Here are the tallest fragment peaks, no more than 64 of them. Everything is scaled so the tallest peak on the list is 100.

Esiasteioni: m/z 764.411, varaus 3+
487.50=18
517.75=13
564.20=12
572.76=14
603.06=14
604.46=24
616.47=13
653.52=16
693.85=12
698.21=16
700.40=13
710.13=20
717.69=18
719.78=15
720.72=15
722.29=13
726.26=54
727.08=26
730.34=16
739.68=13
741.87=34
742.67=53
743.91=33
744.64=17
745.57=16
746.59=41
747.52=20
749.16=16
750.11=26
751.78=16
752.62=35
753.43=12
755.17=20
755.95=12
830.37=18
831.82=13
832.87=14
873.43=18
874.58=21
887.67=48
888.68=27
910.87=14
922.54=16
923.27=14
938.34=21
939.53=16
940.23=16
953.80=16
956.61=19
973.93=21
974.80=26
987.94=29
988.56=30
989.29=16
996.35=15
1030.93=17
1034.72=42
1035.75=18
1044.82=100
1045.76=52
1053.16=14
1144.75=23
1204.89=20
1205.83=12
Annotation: -
Proposed peptide: no confident match
Observed mass: 2290.211 Da

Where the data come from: Species: Bacillus subtilis subsp. subtilis str. 168. Recorded for this sample: strain: 168 trp+; material: cells (intracellular proteins); extract: Lys-C digest; method: LTQ Orbitrap Elite, CID. Ion dissociation was performed by CID. MS2 resolution: low (0.5 m/z tolerance).